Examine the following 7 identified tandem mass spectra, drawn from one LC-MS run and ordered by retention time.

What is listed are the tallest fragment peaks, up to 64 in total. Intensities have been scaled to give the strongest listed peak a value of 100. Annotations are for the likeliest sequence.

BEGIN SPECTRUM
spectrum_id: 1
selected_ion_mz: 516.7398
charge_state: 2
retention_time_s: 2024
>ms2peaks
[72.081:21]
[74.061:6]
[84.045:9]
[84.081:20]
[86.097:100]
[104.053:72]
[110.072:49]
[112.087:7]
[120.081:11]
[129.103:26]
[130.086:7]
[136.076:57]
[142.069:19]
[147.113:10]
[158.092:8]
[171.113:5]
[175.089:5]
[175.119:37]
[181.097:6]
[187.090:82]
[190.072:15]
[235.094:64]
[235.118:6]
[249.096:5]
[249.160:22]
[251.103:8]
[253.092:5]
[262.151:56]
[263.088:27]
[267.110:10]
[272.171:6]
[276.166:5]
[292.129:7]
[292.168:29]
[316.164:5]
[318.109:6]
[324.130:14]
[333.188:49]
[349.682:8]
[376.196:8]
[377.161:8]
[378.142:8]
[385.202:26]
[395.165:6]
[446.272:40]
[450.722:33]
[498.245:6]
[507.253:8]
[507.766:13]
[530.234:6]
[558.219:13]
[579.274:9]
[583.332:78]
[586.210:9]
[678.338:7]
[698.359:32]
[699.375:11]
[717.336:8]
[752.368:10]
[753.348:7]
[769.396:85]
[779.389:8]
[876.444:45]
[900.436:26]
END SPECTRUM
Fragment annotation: y1 = 175.119; y2 = 276.166; y3 = 333.188; y4 = 446.272; y5 = 583.332; y5++ = 292.168; y6 = 698.359; y6++ = 349.682; y7 = 769.396; y7++ = 385.202; y8 = 900.436; y8++ = 450.722; b2 = 263.088; b5 = 586.210; y1-NH3 = 158.092; y3-NH3 = 316.164; y7-NH3 = 752.368; y7-H2O++ = 376.196; a2 = 235.094; a5 = 558.219; int IG = 171.113; int DH = 253.092; int ADH = 324.130; T immonium = 74.061; L/I immonium = 86.097; M immonium = 104.053; H immonium = 110.072; R-NH3 immonium = 112.087
Peptide call: MMADHIGTR as its M+1 isotope (99%)

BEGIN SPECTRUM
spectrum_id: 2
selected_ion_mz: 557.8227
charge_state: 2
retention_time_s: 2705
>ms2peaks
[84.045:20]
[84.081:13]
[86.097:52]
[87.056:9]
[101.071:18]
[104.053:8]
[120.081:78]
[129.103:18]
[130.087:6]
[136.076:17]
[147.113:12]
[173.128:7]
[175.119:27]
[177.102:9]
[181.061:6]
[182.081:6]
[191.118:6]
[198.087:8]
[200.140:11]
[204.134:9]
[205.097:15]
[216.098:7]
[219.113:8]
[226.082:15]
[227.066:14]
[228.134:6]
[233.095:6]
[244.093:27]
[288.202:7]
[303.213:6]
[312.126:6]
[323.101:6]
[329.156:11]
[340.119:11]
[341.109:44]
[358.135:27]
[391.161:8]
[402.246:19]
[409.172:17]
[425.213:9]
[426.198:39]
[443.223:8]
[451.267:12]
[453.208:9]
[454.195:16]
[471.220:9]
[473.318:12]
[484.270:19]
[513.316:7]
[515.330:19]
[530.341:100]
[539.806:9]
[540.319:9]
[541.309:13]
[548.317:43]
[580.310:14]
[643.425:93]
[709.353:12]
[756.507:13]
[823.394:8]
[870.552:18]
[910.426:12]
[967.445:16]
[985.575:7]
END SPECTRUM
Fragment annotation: y1 = 147.113; y2 = 303.213; y4 = 473.318; y5 = 530.341; y6 = 643.425; y7 = 756.507; y8 = 870.552; y9 = 985.575; b2 = 244.093; b3 = 358.135; b4 = 471.220; b9++ = 484.270; y1-H2O = 129.103; y1-NH3 = 130.087; y5-NH3 = 513.316; b2-H2O = 226.082; b2-NH3 = 227.066; b3-NH3 = 341.109; b4-H2O = 453.208; b4-NH3 = 454.195; a1 = 101.071; a2 = 216.098; a4 = 443.223; precursor-H2O++ = 548.317; int NI-CO = 200.140; int NI = 228.134; Q-NH3 immonium = 84.045; K-NH3 immonium = 84.081; L/I immonium = 86.097; N immonium = 87.056
Peptide call: QDNILGGIRK as its M+1 isotope (99%)

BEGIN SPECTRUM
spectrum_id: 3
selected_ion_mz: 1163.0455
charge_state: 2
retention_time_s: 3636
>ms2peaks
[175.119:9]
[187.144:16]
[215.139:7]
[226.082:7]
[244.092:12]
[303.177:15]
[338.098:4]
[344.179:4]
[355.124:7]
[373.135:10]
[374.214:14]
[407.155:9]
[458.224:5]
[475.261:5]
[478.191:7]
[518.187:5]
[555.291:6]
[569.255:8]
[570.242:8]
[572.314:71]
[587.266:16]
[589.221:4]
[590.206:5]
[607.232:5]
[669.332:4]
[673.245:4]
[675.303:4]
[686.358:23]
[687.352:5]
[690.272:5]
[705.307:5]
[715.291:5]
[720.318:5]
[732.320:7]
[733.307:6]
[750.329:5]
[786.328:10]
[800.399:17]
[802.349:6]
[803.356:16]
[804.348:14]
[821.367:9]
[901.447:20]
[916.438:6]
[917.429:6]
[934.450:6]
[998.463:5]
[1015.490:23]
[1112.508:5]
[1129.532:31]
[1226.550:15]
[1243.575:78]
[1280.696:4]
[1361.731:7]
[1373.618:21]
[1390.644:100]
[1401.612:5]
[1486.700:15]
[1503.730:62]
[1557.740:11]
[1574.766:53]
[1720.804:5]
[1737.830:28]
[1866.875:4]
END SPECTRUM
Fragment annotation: y1 = 175.119; y2 = 303.177; y3 = 374.214; y4 = 475.261; y5 = 572.314; y6 = 686.358; y7 = 800.399; y8 = 901.447; y9 = 1015.490; y10 = 1129.532; y11 = 1243.575; y12 = 1390.644; y13 = 1503.730; y14 = 1574.766; y15 = 1737.830; y16 = 1866.875; b2 = 215.139; b3 = 344.179; b4 = 458.224; b5 = 587.266; b6 = 750.329; b7 = 821.367; b8 = 934.450; y5-NH3 = 555.291; y6-NH3 = 669.332; y9-NH3 = 998.463; y10-NH3 = 1112.508; y11-NH3 = 1226.550; y12-NH3 = 1373.618; y13-NH3 = 1486.700; y14-NH3 = 1557.740; y15-NH3 = 1720.804; b5-H2O = 569.255; b5-NH3 = 570.242; b6-H2O = 732.320; b6-NH3 = 733.307; b7-H2O = 803.356; b8-H2O = 916.438; b8-NH3 = 917.429; a2 = 187.144; int EN-H2O = 226.082; int EN = 244.092; int ENE-H2O = 355.124; int ENE = 373.135; int NEY = 407.155; int NEYA = 478.191
Peptide call: TIENEYALFNNNTNNPTAQR as its M+1 isotope (99%)

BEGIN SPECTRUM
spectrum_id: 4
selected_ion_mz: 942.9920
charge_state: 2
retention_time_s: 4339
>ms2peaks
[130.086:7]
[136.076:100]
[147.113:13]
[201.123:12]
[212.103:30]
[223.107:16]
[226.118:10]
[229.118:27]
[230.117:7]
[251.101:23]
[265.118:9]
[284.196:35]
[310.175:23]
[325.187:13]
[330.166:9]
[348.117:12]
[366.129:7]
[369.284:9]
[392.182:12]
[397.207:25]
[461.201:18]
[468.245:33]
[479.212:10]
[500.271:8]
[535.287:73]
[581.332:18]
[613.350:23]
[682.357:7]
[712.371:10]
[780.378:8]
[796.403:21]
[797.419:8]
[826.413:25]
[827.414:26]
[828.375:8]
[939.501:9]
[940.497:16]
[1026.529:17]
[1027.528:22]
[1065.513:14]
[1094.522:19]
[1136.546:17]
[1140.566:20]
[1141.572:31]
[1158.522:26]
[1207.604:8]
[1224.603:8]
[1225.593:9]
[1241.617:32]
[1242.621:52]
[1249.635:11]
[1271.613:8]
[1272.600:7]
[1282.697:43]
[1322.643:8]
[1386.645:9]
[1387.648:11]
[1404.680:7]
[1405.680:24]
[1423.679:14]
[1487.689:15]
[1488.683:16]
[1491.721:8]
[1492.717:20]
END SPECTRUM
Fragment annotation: y1 = 147.113; y2 = 310.175; y4 = 535.287; y5 = 682.357; y7 = 796.403; y10 = 1158.522; y11 = 1271.613; y12 = 1386.645; y13 = 1487.689; b3 = 284.196; b6 = 613.350; y1-NH3 = 130.086; y10-CH4SO = 1094.522; y11-CH4SO = 1207.604; y12-CH4SO = 1322.643; y13-CH4SO = 1423.679; int ITD = 330.166; Y immonium = 136.076; y12 iso1 = 1387.648; y13 iso1 = 1488.683
Peptide call: LGIITDISQM[+15.9949]GGFPQYK as its M+1 isotope (90%)

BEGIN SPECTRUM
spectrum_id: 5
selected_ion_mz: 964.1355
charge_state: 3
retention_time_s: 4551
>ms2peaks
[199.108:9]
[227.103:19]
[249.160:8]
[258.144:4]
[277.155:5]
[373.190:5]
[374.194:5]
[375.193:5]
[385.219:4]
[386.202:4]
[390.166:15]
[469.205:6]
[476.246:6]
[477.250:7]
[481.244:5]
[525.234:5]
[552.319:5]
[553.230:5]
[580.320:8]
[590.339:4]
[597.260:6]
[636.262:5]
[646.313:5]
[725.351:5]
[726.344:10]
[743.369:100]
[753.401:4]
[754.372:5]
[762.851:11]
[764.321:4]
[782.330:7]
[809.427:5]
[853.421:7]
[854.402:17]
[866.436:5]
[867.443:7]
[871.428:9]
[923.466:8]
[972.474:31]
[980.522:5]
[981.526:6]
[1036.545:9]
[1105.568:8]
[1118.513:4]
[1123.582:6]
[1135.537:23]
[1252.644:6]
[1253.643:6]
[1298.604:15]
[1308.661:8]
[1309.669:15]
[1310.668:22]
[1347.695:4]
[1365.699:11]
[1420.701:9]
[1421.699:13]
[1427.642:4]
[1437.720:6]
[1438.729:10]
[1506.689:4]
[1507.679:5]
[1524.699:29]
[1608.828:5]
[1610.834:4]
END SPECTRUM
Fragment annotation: y5 = 646.313; y6 = 743.369; y7 = 871.428; y8 = 972.474; y9 = 1135.537; y10 = 1298.604; y11 = 1427.642; y12 = 1524.699; y12++ = 762.851; b2 = 277.155; b4 = 481.244; b5 = 580.320; b7 = 809.427; b8 = 866.436; b9 = 923.466; b10 = 1036.545; b11 = 1123.582; b13 = 1365.699; y2-NH3 = 258.144; y3-H2O = 385.219; y3-NH3 = 386.202; y6-H2O = 725.351; y6-NH3 = 726.344; y7-H2O = 853.421; y7-NH3 = 854.402; y9-NH3 = 1118.513; y12-H2O = 1506.689; y12-NH3 = 1507.679; b11-H2O = 1105.568; b13-H2O = 1347.695; a2 = 249.160; a5 = 552.319; int EP-CO = 199.108; int EP = 227.103; int PEY = 390.166; int QPNE = 469.205; int PEYY = 553.230; int PNEQQ = 597.260; int PEYYTQ = 782.330; b8 iso1 = 867.443
Peptide call: YIFGVTQGGISLEPEYYTQPNEQQK as its M+1 isotope (99%)

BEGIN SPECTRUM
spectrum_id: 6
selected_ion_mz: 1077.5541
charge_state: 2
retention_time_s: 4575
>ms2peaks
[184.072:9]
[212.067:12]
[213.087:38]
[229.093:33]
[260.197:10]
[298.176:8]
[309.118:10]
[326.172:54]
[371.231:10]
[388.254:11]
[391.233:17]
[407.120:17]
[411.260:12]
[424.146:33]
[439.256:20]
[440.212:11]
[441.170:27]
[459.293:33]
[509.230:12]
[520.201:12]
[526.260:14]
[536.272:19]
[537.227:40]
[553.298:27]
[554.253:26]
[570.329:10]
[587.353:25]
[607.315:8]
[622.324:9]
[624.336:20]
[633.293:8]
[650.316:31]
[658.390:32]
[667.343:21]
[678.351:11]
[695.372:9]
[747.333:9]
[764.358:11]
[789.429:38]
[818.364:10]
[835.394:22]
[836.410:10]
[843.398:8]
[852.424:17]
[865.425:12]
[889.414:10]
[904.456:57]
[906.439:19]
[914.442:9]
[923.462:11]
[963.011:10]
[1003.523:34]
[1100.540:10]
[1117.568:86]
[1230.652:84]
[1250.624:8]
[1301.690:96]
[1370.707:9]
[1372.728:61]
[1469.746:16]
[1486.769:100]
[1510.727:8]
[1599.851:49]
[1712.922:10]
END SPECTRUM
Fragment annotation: y2 = 260.197; y3 = 388.254; y4 = 459.293; y5 = 587.353; y6 = 658.390; y7 = 789.429; y8 = 904.456; y9 = 1003.523; y10 = 1117.568; y11 = 1230.652; y12 = 1301.690; y13 = 1372.728; y14 = 1486.769; y15 = 1599.851; y18++ = 963.011; b2 = 229.093; b4 = 441.170; b5 = 554.253; b6 = 667.343; b8 = 852.424; b9 = 923.462; y3-NH3 = 371.231; y5-NH3 = 570.329; y10-NH3 = 1100.540; y11-NH3++ = 607.315; y13-NH3++ = 678.351; y14-NH3 = 1469.746; b2-NH3 = 212.067; b3-NH3 = 309.118; b4-NH3 = 424.146; b5-NH3 = 537.227; b6-NH3 = 650.316; b7-NH3 = 764.358; b8-NH3 = 835.394; b9-NH3 = 906.439; a5 = 526.260; int PD = 213.087; int PDL = 326.172; int PDLL = 439.256; int NPDL = 440.212; int PDLLN = 553.298; int PDLLNA = 624.336
Peptide call: NNPDLLNAALNVDMAQAQLK as its M+1 isotope (99%)

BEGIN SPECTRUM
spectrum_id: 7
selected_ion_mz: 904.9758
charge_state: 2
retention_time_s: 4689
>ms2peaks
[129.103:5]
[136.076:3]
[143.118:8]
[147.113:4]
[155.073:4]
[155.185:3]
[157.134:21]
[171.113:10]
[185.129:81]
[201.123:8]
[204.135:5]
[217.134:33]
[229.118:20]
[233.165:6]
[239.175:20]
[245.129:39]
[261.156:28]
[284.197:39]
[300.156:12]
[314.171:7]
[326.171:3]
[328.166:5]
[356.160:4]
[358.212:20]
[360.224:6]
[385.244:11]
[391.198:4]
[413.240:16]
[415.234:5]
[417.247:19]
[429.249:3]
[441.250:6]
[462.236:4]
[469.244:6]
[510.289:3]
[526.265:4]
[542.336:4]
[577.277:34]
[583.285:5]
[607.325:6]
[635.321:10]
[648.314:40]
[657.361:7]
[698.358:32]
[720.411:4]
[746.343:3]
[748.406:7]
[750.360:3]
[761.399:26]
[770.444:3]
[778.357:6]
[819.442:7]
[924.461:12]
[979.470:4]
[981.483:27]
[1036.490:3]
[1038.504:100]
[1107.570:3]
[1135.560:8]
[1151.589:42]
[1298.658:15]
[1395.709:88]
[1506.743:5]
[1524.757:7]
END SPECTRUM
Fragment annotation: y1 = 147.113; y2 = 204.135; y3 = 261.156; y4 = 360.224; y5 = 417.247; y6 = 577.277; y7 = 648.314; y8 = 761.399; y9 = 924.461; y10 = 981.483; y11 = 1038.504; y12 = 1151.589; y13 = 1298.658; y14 = 1395.709; y14++ = 698.358; y15 = 1524.757; b2 = 185.129; b3 = 284.197; b4 = 413.240; b5 = 510.289; b6 = 657.361; b7 = 770.444; y1-H2O = 129.103; y15-H2O = 1506.743; a2 = 157.134; a4 = 385.244; int AV-CO = 143.118; int AV = 171.113; int VE-CO = 201.123; int PF-CO = 217.134; int VE = 229.118; int PF = 245.129; int AVE = 300.156; int VEP = 326.171; int PFL = 358.212; int LGGY = 391.198; int PFLG = 415.234; int PFLGGY = 635.321; Y immonium = 136.076
Peptide call: IAVEPFLGGYLAC[+57.0215]GVGGK as its M+1 isotope (99%)

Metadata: The sample was obtained from Segatella baroniae B14. Prevotella bryantii B14 was grown anaerobically with or without monensin (ethanol vehicle control) and sampled over 72 h for label-free proteomics. The design compares monensin-treated and control cultures across time points, with triplicate cultures. Protein extraction, SDS-PAGE, in-gel tryptic digest, STAGE tips; nano-LC (C18, 110 min gradient) on Q Exactive HF-X, label-free quantification with MaxQuant. Enzyme used for proteolysis: trypsin. Frag. method: HCD.